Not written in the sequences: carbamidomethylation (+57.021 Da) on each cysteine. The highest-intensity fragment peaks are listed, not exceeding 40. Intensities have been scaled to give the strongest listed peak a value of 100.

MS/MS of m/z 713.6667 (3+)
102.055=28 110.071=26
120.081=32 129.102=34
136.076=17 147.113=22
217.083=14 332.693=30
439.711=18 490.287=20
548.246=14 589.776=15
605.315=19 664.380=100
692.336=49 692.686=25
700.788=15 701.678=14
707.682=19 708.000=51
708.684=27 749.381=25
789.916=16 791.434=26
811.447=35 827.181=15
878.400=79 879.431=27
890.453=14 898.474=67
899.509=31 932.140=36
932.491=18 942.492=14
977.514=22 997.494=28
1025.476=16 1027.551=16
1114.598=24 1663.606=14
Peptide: SRFVDSGEM[Oxidation]SESFPYRTK (probable)
Modifications: oxidation on M9; Formula: C92H139N25O32S; Explained intensity: 47%; Order not shown by the fragments: S1-S6, G7-E8, M9-E11, P14-T17
Peak identities:
102.055  imm. E
120.081  imm. F
129.102  y1-18
136.076  imm. Y
147.113  y1
217.083  int(SE)
332.693  y5^2
439.711  b8^2
664.380  y5
692.336  b6
811.447  y6
878.400  b8
898.474  y7

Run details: Organism(s): Homo sapiens. The enzyme used for digestion was trypsin. Fragmentation used: HCD.